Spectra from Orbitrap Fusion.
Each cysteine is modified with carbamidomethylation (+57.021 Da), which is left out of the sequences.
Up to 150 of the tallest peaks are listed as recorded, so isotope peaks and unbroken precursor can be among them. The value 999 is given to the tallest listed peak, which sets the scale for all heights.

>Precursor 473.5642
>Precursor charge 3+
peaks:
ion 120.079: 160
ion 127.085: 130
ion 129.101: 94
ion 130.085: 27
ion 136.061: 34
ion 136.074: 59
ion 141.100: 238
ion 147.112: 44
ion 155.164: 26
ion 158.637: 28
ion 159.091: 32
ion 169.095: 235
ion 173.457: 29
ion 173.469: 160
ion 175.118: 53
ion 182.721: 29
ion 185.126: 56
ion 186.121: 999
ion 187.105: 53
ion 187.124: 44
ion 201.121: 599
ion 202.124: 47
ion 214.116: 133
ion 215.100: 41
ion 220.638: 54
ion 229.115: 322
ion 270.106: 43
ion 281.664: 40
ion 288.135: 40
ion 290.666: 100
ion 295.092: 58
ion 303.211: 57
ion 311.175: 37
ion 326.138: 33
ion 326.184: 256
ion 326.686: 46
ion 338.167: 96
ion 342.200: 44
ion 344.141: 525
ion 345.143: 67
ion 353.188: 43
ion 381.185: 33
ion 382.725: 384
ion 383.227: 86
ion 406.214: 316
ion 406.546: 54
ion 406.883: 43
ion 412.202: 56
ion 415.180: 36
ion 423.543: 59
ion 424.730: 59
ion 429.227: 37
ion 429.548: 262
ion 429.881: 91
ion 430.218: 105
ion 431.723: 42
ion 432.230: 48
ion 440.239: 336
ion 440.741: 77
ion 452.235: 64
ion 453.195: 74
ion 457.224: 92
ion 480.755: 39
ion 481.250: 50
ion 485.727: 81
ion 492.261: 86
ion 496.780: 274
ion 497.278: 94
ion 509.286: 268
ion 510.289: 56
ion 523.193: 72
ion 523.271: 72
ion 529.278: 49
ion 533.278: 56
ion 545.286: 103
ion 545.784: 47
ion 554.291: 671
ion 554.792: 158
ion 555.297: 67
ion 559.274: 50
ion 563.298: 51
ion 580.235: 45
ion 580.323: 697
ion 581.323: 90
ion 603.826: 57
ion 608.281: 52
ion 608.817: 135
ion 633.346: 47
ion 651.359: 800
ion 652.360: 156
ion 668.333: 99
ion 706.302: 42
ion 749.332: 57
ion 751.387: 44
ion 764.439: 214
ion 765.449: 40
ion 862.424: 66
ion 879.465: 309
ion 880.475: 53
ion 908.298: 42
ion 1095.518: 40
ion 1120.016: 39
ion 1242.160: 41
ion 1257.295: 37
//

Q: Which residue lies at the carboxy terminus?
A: Lysine, i.e. K.

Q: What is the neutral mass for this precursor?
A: M = (m/z − 1.00728) × 3 = 1417.671 Da.

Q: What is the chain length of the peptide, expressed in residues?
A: Residue count: 12.

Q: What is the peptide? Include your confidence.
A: NVDLDLAAS(ph)HRK [0.99]

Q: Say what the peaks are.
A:
186.12,a2
651.36,y6-98
580.32,y5-98
554.29,y10-98(2+)
201.12,internal-DL-28
344.14,internal-DLD
382.73,y7-98(2+)
440.24,y8-98(2+)
229.12,internal-DL
879.47,y8-98
496.78,y9-98(2+)
509.29,y4-98
326.18,y6-98(2+)
764.44,y7-98
554.79,y10-98(2+) iso1
652.36,y6-98 iso1
214.12,b2
290.67,y5-98(2+)
129.10,y1-18
497.28,y9-98(2+) iso1
457.22,internal-DLDL
581.32,y5-98 iso1
383.23,y7-98(2+) iso1
440.74,y8-98(2+) iso1
555.30,y10-98(2+) iso2
345.14,internal-DLD iso1
862.42,y7
603.83,y11-98(2+)
303.21,y2
749.33,y6
185.13,internal-LA
510.29,y4-98 iso1
220.64,y3(2+)
880.48,y8-98 iso1
187.11,internal-VD-28
202.12,internal-DL-28 iso1
326.69,y6-98(2+) iso1
342.20,internal-LDL
187.12,a2 iso1
147.11,y1
215.10,internal-VD
765.45,y7-98 iso1
130.09,y1-17

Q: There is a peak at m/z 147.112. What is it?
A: m/z 147.112: y1, the last residue (K), charge 1+.

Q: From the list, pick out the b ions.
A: b2.